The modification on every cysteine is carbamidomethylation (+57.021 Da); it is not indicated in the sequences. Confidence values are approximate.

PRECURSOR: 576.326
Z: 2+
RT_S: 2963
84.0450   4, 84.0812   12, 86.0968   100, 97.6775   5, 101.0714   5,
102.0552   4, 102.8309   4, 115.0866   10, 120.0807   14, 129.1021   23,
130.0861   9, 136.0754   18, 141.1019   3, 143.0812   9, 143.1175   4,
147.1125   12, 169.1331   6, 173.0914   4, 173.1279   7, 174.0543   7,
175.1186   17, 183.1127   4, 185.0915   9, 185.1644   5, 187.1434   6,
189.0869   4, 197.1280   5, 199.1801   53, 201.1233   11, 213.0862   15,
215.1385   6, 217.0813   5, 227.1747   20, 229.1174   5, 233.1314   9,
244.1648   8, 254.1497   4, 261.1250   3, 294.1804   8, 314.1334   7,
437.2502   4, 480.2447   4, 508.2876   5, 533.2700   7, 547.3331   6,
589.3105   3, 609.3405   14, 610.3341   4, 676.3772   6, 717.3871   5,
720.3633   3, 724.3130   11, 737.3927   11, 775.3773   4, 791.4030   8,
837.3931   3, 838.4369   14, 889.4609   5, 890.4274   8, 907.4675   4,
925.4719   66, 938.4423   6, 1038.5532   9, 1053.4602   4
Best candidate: ILSTQTAYVR [confident, 99%]
Mods: none
Calculated mass: 1150.6346 Da
Backbone bonds with an ion: 8 of 9
Neutral mass: 1150.637 Da
Peaks accounted for:
* 84.0450 = immonium Q-NH3
* 86.0968 = immonium L/I
* 101.0714 = immonium Q
* 136.0754 = immonium Y
* 173.0914 = int. TA
* 173.1279 = int. LS-CO
* 175.1186 = y1
* 183.1127 = int. LS-H2O
* 189.0869 = int. ST
* 199.1801 = a2
* 201.1233 = int. LS
* 227.1747 = b2
* 437.2502 = y3
* 508.2876 = y4
* 609.3405 = y5
* 720.3633 = y6-NH3
* 737.3927 = y6
* 838.4369 = y7
* 907.4675 = y8-H2O
* 925.4719 = y8
* 1038.5532 = y9

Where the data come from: Proteins were digested with trypsin. Fragmentation was carried out by HCD, with Q Exactive Plus as the instrument.